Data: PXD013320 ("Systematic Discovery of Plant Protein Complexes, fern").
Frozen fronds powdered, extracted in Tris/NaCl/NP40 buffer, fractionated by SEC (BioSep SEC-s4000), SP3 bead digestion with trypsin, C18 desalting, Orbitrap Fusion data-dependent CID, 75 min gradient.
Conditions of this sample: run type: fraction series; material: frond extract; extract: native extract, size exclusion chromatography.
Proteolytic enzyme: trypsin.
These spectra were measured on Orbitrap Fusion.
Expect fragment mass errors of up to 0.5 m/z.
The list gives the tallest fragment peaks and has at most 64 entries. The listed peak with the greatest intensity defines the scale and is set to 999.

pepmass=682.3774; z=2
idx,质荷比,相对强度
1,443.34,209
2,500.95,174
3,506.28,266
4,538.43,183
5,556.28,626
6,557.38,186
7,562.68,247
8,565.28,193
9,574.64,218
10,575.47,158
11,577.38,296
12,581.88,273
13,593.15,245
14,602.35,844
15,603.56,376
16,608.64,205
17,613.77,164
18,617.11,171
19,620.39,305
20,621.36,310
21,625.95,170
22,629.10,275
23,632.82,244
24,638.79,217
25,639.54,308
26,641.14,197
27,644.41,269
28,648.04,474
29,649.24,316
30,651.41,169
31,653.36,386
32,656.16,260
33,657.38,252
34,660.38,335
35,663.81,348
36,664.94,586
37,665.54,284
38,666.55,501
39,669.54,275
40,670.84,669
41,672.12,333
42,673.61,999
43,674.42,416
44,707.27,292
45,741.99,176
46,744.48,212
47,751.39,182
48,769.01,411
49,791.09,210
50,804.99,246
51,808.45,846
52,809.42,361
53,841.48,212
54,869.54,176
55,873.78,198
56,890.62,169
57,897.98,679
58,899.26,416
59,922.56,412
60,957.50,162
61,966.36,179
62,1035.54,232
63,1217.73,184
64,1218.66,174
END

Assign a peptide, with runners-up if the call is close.
SELLLTSNPVYK [confident]

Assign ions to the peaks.
673.61 (parent-H2O++), 808.45 (y7), 602.35 (y5-H2O), 556.28 (b5), 809.42 (y7 13C), 620.39 (y5), 707.27 (y6), 506.28 (y4), 841.48 (b8-NH3), 744.48 (b7), 443.34 (b4), 557.38 (b5 13C), 1217.73 (b11), 538.43 (b5-H2O), 1218.66 (b11 13C)

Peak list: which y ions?
y4, y5, y6 and y7.

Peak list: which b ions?
b4, b5, b7 and b11.